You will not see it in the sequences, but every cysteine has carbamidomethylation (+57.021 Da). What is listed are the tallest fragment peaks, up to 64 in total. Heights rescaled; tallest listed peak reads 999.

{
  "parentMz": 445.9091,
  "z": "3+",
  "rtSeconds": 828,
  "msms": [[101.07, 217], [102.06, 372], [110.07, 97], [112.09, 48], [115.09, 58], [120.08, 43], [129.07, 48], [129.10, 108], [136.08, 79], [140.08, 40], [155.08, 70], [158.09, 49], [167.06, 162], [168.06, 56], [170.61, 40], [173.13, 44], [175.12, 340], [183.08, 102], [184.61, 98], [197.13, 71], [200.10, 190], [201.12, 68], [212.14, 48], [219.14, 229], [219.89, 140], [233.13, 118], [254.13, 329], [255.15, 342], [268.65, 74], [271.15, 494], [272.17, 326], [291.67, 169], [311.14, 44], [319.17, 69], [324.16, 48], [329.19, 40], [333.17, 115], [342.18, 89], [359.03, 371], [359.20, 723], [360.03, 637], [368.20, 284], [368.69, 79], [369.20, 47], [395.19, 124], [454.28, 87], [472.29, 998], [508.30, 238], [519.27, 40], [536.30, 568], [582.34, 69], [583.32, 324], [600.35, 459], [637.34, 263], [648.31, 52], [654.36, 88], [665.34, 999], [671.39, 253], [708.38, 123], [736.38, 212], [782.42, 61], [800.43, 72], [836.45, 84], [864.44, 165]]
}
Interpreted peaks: 101.07 -> imm. Q, 102.06 -> imm. E, 112.09 -> imm. R-NH3, 158.09 -> y1-NH3, 173.13 -> int(LS-CO), 175.12 -> y1, 184.61 -> b3++, 200.10 -> int(AQ), 201.12 -> int(LS), 233.13 -> b4++, 254.13 -> b2-NH3, 255.15 -> y2-NH3, 268.65 -> b5++, 271.15 -> b2, 272.17 -> y2, 291.67 -> y5-H2O++, 324.16 -> b6-H2O++, 333.17 -> b6++, 342.18 -> y3-NH3, 359.20 -> y3, 368.20 -> b3, 368.69 -> b7++, 395.19 -> int(PPAE), 454.28 -> y4-H2O, 472.29 -> y4, 508.30 -> a5, 519.27 -> b5-NH3, 536.30 -> b5, 582.34 -> y5-H2O, 583.32 -> y5-NH3, 600.35 -> y5, 637.34 -> a6, 648.31 -> b6-NH3, 654.36 -> y6-NH3, 665.34 -> b6, 671.39 -> y6, 708.38 -> a7, 736.38 -> b7, 782.42 -> y7-H2O, 800.43 -> y7, 864.44 -> b8
Candidate: NRPPAEAQLSPR
ID confidence: secure, 99%
Molecular formula: C56H94N20O18; Error: -0.0 ppm; Bond coverage: 10 of 11; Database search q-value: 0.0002; Residues the ladder does not order: N1-R2

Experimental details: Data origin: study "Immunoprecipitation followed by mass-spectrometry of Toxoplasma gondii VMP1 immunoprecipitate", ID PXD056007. Sample species: Toxoplasma gondii RH. Peptides were generated by digestion with trypsin. Instrument = Q Exactive HF; fragmentation = HCD.